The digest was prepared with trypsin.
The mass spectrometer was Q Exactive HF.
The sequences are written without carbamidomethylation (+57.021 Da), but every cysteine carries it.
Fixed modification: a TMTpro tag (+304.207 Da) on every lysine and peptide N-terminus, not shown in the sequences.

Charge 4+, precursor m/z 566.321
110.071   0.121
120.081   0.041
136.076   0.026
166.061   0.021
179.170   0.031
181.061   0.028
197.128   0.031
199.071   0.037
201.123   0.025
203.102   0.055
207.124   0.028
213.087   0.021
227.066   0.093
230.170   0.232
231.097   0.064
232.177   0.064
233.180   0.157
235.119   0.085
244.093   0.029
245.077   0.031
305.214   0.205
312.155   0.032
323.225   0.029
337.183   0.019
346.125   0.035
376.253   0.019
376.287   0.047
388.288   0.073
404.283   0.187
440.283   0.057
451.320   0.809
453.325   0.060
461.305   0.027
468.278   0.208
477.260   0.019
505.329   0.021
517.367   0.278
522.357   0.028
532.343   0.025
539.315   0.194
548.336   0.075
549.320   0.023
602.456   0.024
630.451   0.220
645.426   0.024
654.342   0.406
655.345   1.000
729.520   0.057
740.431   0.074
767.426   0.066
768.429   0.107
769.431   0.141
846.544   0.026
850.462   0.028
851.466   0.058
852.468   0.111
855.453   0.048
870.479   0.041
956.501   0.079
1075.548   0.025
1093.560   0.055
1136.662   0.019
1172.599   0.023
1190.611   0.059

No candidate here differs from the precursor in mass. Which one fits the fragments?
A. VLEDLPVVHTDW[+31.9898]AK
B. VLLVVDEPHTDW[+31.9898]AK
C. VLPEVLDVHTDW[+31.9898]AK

B fits best.

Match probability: 0.90
Explained peaks:
mz,ion
110.071,H immonium
305.214,whole tag
376.287,a1
404.283,b1
451.320,y1
505.329,y2-17
517.367,b2
522.357,y2
602.456,a3
630.451,b3
729.520,b4
740.431,y3
855.453,y4
956.501,y5
1075.548,y6-18
1093.560,y6
1172.599,y7-18
1190.611,y7